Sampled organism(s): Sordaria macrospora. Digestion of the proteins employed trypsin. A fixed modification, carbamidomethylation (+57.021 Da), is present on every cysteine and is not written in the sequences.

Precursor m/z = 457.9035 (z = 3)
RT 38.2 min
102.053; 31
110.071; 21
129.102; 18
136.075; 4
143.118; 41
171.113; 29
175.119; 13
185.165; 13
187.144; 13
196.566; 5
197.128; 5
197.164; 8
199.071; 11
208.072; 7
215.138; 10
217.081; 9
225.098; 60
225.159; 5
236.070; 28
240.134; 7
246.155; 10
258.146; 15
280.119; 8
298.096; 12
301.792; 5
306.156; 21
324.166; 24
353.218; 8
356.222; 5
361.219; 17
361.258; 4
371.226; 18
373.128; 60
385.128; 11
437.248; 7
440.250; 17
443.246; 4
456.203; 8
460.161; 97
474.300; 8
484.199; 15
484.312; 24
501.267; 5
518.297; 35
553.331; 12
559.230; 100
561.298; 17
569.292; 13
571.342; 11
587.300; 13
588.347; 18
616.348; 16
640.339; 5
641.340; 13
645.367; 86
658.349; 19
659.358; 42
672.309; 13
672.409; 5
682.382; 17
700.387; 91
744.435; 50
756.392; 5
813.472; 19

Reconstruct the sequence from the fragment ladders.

The precursor ion at m/z 457.9035 carries charge 3+, so its neutral mass is 1370.689 Da.

y series, C-terminal residue first, counted from water plus a proton (19.018):
y2 236.070: +217.052 = a gap (could be C(+57.02) + G, in either order)
y3 373.128: +137.058 = H
y4 460.161: +87.033 = S
y5 559.230: +99.069 = V
y6 672.309: +113.079 = L/I
Delta (MH+ - last y): 699.39 = an unresolved gap

Beginning at a proton (1.007), read the b ions from the N-terminus:
b2 258.146: +257.139 = a gap (could be E + K, or R + T, in either order)
b3 371.226: +113.080 = L/I
b4 484.312: +113.086 = L/I
b5 571.342: +87.030 = S
b6 700.387: +129.045 = E
b7 813.472: +113.085 = L/I

These singly charged ions give only part of the sequence: <257.139>LLSELVSH<217.052>. L = Leu or Ile.

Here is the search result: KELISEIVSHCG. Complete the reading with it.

257.139: KE, 257.138 by calculation
217.052: C(+57.02)G, 217.052 by calculation
The peptide's calculated mass is 1370.686 Da.

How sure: 99%
Peaks accounted for: immonium H at 110.071 | int SE-H2O at 199.071 | int SE at 217.081 | int SH at 225.098 | y2 at 236.070 | b2-H2O at 240.134 | b2 at 258.146 | y5(2+) at 280.119 | int HC at 298.096 | int VSH-H2O at 306.156 | int VSH at 324.166 | b3-H2O at 353.218 | b3 at 371.226 | y3 at 373.128 | int SHC at 385.128 | int IVSH at 437.248 | y4 at 460.161 | int VSHC at 484.199 | b4 at 484.312 | b5-H2O at 553.331 | y5 at 559.230 | b5 at 571.342 | y6 at 672.309 | b6-H2O at 682.382 | b6 at 700.387 | b7 at 813.472